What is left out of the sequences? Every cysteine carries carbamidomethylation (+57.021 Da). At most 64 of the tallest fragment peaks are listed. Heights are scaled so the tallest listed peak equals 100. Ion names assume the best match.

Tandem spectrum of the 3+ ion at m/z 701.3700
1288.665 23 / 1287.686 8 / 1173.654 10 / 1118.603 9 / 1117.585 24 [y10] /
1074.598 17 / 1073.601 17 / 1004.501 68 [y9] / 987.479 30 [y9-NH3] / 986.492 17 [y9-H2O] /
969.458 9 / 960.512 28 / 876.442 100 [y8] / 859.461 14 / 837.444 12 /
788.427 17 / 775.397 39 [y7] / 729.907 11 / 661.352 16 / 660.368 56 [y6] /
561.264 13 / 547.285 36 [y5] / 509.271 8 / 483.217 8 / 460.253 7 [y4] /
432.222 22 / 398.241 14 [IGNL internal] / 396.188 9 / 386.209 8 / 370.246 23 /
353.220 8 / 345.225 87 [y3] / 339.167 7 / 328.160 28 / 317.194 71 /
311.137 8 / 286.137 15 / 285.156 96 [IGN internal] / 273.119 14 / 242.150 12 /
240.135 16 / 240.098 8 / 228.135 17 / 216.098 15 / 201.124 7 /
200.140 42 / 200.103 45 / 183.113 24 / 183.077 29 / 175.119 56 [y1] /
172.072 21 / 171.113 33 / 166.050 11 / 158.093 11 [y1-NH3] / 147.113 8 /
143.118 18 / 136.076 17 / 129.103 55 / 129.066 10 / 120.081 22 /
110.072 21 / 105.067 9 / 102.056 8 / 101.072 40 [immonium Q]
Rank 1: [Carbamyl]-CVNKRIGNLQTDLSDGLR [90%]
Molecular formula: C85H148N30O30S | Bond coverage: 9 of 17 | Order not shown by the fragments: C1-N8, G16-L17

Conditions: The sample was taken from Homo sapiens. Cytoplasmic protein fraction of PBMCs, tryptic digestion, shotgun LC-MS/MS on a Q Exactive. Sample details: material: peripheral blood mononuclear cells; treatment: inflammatory stimulation; extract: cytoplasmic protein fraction; method: Q Exactive, shotgun LC-MS/MS. Proteins were digested with trypsin. Fragmented using HCD.